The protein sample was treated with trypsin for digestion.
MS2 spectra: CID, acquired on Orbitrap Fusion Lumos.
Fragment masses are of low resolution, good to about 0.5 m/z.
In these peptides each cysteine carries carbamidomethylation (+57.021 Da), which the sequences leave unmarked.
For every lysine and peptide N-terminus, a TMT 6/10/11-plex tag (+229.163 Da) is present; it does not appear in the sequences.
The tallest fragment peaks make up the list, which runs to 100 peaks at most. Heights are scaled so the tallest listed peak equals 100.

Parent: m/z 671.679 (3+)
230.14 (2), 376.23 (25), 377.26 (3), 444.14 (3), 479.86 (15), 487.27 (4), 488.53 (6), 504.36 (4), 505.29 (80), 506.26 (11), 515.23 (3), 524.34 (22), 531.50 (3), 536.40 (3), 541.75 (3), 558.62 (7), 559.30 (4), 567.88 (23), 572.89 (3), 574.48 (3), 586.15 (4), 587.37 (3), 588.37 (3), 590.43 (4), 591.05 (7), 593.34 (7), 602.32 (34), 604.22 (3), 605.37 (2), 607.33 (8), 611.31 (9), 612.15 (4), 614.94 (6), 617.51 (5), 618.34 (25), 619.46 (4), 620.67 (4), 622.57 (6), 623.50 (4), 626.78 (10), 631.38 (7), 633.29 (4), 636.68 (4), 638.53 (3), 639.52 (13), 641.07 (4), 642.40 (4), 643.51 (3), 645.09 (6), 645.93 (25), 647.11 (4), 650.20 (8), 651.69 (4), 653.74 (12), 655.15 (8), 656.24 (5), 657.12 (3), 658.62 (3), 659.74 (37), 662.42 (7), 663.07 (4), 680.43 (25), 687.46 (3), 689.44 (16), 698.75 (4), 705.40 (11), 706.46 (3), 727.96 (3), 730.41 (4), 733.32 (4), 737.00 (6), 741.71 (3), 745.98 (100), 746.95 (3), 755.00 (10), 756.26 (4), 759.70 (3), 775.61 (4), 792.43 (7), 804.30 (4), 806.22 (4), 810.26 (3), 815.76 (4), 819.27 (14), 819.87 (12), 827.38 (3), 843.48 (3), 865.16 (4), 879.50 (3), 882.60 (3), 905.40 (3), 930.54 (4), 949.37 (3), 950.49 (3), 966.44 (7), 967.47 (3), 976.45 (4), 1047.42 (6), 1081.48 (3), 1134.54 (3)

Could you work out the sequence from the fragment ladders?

Given a precursor m/z of 671.679 and a charge of 3+, the neutral mass equals 2012.015 Da.

y ladder, starting at 19.018 for water plus a proton, read from the C-terminus:
y1 376.23: +357.21 = K(+229.16)
y2 505.29: +129.06 = E
y3 618.34: +113.05 = L/I
y4 705.40: +87.06 = S
y5 792.43: +87.03 = S
y6 879.50: +87.07 = S
y7 966.44: +86.94 = S
End of the y ladder to MH+: 1046.58 = a stretch that the mass alone does not identify

The b series goes from the N-terminus, and its starting value is a proton (1.007):
b(n) 602.32: +601.31 = perhaps W + W, after taking off the terminal +229.16
b(n) 733.32: +131.00 = M
b(n) 804.30: +70.98 = A
b(n) 905.40: +101.10 = T
b(n) 976.45: +71.05 = A
b(n) 1047.42: +70.97 = A
b(n) 1134.54: +87.12 = S

From these steps alone: [gap 601.31]MATAASSSSLEK. L is written for L/I.

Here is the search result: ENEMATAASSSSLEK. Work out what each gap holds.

Gap 601.31 -> [TMT6plex]-ENE (601.291)
Peptide mass: 2012.014 Da (calculated).

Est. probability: 99%
Fragment matches: y1+ = 376.23; y1+ iso1 = 377.26; b7-H2O++ = 479.86; y2-H2O+ = 487.27; y2+ = 505.29; y2+ iso1 = 506.26; b8++ = 524.34; b9++ = 567.88; b3+ = 602.32; b10++ = 611.31; y3+ = 618.34; y3+ iso1 = 619.46; b11-H2O++ = 645.93; b11++ = 655.15; b12-H2O++ = 689.44; y4+ = 705.40; b4+ = 733.32; b13-H2O++ = 745.98; b13++ = 755.00; y5+ = 792.43; b5+ = 804.30; b14++ = 819.87; y6+ = 879.50; b6+ = 905.40; y7+ = 966.44; y7+ iso1 = 967.47; b7+ = 976.45; b8+ = 1047.42; b9+ = 1134.54